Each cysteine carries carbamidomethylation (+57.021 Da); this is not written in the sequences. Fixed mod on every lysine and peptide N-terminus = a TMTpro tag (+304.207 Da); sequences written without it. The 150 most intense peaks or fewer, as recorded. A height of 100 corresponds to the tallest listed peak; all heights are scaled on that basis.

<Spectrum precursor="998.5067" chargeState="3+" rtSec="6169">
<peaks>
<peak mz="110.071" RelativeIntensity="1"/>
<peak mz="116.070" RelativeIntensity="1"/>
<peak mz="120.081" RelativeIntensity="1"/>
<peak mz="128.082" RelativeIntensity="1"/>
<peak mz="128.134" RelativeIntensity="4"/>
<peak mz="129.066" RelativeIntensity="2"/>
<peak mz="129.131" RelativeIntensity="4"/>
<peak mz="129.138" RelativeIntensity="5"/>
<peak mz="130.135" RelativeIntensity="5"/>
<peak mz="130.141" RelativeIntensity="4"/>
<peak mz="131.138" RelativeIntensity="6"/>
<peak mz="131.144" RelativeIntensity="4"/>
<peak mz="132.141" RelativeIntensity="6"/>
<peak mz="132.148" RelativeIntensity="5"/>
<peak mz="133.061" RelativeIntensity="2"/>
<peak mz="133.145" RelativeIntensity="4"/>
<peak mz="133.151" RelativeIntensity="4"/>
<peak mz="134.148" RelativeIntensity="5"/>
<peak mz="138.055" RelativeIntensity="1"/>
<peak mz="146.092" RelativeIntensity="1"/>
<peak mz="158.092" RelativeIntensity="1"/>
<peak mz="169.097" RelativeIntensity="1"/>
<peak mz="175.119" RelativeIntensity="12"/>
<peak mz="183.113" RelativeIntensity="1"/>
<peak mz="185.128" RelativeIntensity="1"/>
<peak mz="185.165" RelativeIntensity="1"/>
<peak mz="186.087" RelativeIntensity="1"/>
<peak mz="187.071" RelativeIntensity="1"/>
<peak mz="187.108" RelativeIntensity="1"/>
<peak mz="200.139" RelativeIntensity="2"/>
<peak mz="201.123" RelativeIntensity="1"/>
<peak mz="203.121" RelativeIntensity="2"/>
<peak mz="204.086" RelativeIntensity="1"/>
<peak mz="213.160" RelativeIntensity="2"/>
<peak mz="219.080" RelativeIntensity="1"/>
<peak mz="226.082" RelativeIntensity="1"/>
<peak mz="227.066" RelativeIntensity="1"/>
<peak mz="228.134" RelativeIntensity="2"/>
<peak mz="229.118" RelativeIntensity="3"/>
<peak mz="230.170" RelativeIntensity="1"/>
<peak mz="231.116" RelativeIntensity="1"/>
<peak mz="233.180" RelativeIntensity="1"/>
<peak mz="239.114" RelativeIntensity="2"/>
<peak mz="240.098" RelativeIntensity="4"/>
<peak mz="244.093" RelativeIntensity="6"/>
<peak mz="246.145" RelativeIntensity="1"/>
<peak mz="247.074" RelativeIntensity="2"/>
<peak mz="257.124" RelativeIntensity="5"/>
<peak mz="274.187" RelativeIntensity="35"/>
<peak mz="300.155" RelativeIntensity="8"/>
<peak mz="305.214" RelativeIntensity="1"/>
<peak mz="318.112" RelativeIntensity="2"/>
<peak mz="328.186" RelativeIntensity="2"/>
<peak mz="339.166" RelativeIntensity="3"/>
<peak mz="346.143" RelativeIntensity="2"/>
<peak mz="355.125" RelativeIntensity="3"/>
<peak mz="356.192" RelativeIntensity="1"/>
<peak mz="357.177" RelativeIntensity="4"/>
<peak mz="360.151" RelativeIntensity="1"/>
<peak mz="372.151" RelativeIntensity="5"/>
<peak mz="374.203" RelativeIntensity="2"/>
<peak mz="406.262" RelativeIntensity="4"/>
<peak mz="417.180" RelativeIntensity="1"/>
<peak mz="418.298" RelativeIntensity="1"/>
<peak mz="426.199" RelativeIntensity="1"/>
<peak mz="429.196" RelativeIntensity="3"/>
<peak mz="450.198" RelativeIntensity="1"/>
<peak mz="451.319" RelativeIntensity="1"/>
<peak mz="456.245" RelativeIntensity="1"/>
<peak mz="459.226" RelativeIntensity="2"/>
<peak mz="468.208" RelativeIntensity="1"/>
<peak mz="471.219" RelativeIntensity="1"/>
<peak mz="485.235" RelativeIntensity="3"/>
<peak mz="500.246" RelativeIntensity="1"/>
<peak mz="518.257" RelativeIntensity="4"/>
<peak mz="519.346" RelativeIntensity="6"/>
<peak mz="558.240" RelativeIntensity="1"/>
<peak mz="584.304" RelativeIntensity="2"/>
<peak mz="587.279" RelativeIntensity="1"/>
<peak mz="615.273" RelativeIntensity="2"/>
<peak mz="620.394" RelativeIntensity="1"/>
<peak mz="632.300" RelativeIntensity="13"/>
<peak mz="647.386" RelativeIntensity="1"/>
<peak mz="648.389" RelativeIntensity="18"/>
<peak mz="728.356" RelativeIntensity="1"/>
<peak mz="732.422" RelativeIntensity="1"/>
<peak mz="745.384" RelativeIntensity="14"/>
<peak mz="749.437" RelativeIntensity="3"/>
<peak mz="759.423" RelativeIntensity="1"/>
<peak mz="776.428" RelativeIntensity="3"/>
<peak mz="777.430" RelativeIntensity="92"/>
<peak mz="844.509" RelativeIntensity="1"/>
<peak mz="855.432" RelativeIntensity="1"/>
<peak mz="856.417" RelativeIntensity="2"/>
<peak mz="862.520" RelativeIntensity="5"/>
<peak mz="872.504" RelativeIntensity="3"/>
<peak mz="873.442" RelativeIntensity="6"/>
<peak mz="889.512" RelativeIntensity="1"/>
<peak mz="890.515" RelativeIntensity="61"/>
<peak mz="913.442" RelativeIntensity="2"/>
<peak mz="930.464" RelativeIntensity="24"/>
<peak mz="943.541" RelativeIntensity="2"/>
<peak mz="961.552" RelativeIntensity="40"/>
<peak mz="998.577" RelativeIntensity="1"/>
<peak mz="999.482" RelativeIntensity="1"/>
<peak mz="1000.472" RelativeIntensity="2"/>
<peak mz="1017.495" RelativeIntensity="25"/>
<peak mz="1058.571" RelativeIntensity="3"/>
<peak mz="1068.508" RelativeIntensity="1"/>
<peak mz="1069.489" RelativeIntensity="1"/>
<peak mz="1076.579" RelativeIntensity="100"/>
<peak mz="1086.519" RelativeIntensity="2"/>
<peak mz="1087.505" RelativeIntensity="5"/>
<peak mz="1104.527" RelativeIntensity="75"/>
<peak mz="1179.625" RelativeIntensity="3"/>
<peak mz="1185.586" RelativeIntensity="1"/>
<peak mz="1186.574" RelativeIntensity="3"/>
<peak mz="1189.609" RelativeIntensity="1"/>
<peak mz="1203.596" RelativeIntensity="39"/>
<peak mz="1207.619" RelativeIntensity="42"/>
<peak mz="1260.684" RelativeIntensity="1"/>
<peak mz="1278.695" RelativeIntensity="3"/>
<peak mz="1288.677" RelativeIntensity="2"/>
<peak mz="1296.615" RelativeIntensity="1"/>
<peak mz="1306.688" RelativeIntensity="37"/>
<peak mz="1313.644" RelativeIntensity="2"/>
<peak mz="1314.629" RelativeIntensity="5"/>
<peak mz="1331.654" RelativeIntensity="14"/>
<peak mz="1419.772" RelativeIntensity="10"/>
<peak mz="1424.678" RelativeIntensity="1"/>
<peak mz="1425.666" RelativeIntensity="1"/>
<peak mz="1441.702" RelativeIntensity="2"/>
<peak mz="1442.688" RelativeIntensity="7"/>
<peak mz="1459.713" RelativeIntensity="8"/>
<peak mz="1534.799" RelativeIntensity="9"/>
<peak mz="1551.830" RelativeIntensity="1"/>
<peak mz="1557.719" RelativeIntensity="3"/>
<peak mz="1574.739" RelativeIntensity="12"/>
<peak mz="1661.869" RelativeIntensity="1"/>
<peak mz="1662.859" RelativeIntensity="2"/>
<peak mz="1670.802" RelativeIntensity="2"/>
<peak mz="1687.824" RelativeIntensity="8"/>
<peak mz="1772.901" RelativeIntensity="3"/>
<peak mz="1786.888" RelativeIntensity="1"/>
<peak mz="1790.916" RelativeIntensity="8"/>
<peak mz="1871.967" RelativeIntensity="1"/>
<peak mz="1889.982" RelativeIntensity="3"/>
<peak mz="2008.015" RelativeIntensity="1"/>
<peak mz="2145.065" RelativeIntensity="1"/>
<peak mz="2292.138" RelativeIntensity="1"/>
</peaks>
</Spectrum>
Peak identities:
175.119 y_1+ +R
274.187 y_2+ +V
518.257 y_4+ +ED
632.300 y_5+ +N
745.384 y_6+ +L
873.442 y_7+ +Q
930.464 y_8+ +G
1017.495 y_9+ +S
1104.527 y_10+ +S
1203.596 y_11+ +V
1331.654 y_12+ +Q
1459.713 y_13+ +Q
1574.739 y_14+ +D
1687.824 y_15+ +L
1786.888 y_16+ +V
406.262 b_1+ +T
519.346 b_2+ +L
648.389 b_3+ +E
777.430 b_4+ +E
890.515 b_5+ +I
961.552 b_6+ +A
1076.579 b_7+ +D
1207.619 b_8+ +M
1306.688 b_9+ +V
1419.772 b_10+ +L
1534.799 b_11+ +D
1662.859 b_12+ +Q
1790.916 b_13+ +Q
1889.982 b_14+ +V
158.092 y_1-NH3+
500.246 y_4-H2O+
615.273 y_5-NH3+
728.356 y_6-NH3+
855.432 y_7-H2O+
856.417 y_7-NH3+
913.442 y_8-NH3+
1000.472 y_9-NH3+
1086.519 y_10-H2O+
1087.505 y_10-NH3+
1185.586 y_11-H2O+
1186.574 y_11-NH3+
1313.644 y_12-H2O+
1314.629 y_12-NH3+
1441.702 y_13-H2O+
1442.688 y_13-NH3+
1557.719 y_14-NH3+
1670.802 y_15-NH3+
759.423 b_4-H2O+
872.504 b_5-H2O+
943.541 b_6-H2O+
1058.571 b_7-H2O+
1189.609 b_8-H2O+
1288.677 b_9-H2O+
1772.901 b_13-H2O+
1871.967 b_14-H2O+
620.394 a_3+
749.437 a_4+
862.520 a_5+
1179.625 a_8+
1278.695 a_9+
169.097 VS-H2O internal
185.128 IA internal
185.165 VL-CO internal
186.087 GQ internal
187.071 AD internal
187.108 VS internal
200.139 QV-CO internal
201.123 LD-CO internal
203.121 MV-CO internal
213.160 VL internal
219.080 DM-CO internal
228.134 QV internal
229.118 LD internal
231.116 MV internal
244.093 DQ internal
247.074 DM internal
257.124 QQ internal
300.155 IAD internal
318.112 ADM internal
328.186 VLD internal
346.143 DMV internal
356.192 QQV internal
357.177 LDQ internal
360.151 SSGQ internal
372.151 DQQ internal
417.180 ADMV internal
429.196 EIAD internal
456.245 VLDQ internal
459.226 DMVL internal
471.219 DQQV internal
485.235 LDQQ internal
305.214 cleaved tag
128.134 reporter
129.131 reporter
129.138 reporter
130.135 reporter
130.141 reporter
131.138 reporter
131.144 reporter
132.141 reporter
132.148 reporter
133.145 reporter
133.151 reporter
134.148 reporter
Interpretation: TLEEIADMVLDQQVSSGQLNEDVR
How sure: near certain
PTMs: only the fixed ones
Chemical formula: C119[13C]7H210N32[15N]2O47S
Theoretical neutral mass: 2992.4984 Da
Cleavages seen: 22 of 23
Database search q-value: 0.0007
Protein's organism: Rattus norvegicus
Measured neutral mass: 2992.498 Da
Stretches of unproven order: E21-D22

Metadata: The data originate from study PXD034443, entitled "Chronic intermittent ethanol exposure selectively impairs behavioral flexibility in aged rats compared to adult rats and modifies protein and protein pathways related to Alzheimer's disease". The origin of the sample is Rattus norvegicus. Digestion: trypsin. Data were collected on Q Exactive HF.